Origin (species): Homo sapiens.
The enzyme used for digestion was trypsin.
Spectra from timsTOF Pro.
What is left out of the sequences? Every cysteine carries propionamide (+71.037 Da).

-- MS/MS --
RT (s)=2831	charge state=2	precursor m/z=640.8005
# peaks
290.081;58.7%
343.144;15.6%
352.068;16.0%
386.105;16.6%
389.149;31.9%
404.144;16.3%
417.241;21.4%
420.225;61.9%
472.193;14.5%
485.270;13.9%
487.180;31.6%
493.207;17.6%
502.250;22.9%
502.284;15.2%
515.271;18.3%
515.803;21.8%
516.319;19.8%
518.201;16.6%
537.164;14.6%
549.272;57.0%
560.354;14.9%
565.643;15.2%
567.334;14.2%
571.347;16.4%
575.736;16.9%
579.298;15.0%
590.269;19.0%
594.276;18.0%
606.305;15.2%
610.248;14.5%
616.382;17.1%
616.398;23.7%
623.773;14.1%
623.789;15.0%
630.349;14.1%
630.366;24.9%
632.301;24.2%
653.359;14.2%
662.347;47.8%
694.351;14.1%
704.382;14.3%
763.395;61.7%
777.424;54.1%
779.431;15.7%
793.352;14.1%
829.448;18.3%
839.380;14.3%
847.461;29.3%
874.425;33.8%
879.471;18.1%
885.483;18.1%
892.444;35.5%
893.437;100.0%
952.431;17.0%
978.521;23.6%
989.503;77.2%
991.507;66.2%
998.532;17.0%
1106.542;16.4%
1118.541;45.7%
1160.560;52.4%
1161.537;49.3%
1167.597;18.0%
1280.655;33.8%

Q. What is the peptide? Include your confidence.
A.
- CDVETLEWSK: 0.99

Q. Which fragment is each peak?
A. y3 = 420.225 | y4 = 549.272 | y5 = 662.347 | y6 = 763.395 | y7 = 892.444 | y8 = 991.507 | y9 = 1106.542 | b2 = 290.081 | b3 = 389.149 | b4 = 518.201 | y7-H2O = 874.425

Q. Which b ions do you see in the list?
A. b2, b3 and b4.

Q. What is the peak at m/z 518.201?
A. That peak, m/z 518.201, is b4: the first 4 residues (CDVE), charge 1+.